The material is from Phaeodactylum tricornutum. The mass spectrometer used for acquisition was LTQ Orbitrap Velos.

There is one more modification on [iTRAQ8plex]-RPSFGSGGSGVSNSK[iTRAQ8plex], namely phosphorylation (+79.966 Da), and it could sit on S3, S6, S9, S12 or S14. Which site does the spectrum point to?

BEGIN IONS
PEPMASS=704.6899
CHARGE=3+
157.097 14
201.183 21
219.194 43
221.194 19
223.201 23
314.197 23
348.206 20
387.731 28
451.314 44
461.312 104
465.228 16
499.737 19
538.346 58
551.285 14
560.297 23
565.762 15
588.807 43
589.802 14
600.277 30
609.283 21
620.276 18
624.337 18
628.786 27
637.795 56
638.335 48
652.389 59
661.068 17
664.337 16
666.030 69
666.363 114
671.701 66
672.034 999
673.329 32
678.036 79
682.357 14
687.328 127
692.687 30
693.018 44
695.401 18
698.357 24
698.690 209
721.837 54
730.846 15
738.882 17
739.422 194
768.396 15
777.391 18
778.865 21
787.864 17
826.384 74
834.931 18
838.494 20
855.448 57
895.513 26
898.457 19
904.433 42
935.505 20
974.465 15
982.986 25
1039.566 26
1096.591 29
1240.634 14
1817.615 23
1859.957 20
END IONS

With the modification on S3 there is a fit to b(5)(2+) at 465.228 and y(11) at 1240.634; with it on S6 there is not. Placement on S3 fits b(5)(2+) at 465.228, y(8) at 1039.566 and y(9) at 1096.591; placement on S9 does not. b(10)(2+) at 637.795, b(11)(2+) at 687.328 and y(4) at 739.422 can be matched with the modification on S3, but not with it on S12. Modification site S3, peptide [iTRAQ8plex]-RPS[Phospho]FGSGGSGVSNSK[iTRAQ8plex].

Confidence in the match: 99%
Explained peaks:
int(GV)	157.10
b(3)-H3PO4(2+)	314.20
b(4)-H3PO4(2+)	387.73
y(1)	451.31
b(1)	461.31
b(5)(2+)	465.23
b(6)-H2O(2+)	499.74
y(2)	538.35
b(9)-H3PO4(2+)	560.30
b(8)(2+)	565.76
b(10)-H3PO4(2+)	588.81
b(9)-H2O(2+)	600.28
b(9)(2+)	609.28
b(10)-H2O(2+)	628.79
b(10)(2+)	637.80
b(11)-H3PO4(2+)	638.34
y(3)	652.39
precursor-H3PO4(3+)	672.03
b(11)(2+)	687.33
precursor-H2O(3+)	698.69
b(12)-H2O(2+)	721.84
b(12)(2+)	730.85
b(13)-H3PO4(2+)	738.88
y(4)	739.42
y(14)-H3PO4(2+)	777.39
b(13)-H2O(2+)	778.87
b(13)(2+)	787.86
y(14)(2+)	826.38
y(5)	838.49
y(6)	895.51
y(8)	1039.57
y(9)	1096.59
y(11)	1240.63